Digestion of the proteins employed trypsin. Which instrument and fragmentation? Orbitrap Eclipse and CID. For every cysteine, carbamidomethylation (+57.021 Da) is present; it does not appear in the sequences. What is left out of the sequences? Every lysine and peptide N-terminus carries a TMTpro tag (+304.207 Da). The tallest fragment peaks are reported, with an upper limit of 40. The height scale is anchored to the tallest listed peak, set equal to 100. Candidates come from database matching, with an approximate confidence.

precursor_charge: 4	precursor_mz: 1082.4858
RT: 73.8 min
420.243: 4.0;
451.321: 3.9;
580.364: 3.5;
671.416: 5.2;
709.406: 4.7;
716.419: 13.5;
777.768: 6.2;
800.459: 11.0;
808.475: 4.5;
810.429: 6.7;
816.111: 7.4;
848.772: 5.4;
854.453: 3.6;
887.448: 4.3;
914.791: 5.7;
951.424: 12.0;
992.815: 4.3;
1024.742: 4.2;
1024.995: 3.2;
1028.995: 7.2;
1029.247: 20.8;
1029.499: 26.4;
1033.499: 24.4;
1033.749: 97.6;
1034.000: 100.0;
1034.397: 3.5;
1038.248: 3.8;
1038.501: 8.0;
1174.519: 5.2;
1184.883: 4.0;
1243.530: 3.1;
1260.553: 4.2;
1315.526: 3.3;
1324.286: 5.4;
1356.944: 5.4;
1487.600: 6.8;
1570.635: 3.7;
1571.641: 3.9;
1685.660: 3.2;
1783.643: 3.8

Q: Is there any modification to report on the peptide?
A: Yes, the peptide is modified: phosphorylation on T11 and phosphorylation on S14.

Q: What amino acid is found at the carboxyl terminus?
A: Lysine (K)

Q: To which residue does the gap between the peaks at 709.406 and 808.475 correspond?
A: Gap: 99.069 | Match: valine (V) | Residue mass: 99.068

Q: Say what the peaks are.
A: y1 +K (451.321) | y2 +E (580.364) | y3 +E (709.406) | y4 +V (808.475) | y6++ +TK (671.416) | y8++ +EE (800.459) | y10+++ +KD (716.419) | y12+++ +S[Phospho]D (810.429) | y13+++ +D (848.772) | b1 +D (420.243) | b6 (951.424) | b8 +YE (1243.530) | b10 +ED (1487.600) | b12 +T[Phospho]D (1783.643) | b11-H3PO4 (1570.635) | b12-H3PO4 (1685.660) | b17-H3PO4++ (1315.526) | b11-H3PO4 iso1 (1571.641)

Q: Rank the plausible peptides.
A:
  DEEGTDYEEDT[Phospho]DDS[Phospho]DKDEETKVEEK (prob. 0.98)

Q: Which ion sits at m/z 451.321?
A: The peak at m/z 451.321 is y1: the last residue (K), charge 1+.

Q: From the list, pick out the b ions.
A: b1, b6, b8, b10 and b12.

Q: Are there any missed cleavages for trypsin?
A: Missed cleavages: 2; C-terminal to K16 and K21.

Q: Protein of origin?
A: Translation-enhancing factor (PF3D7_0202400, O96127), residues 530 to 554.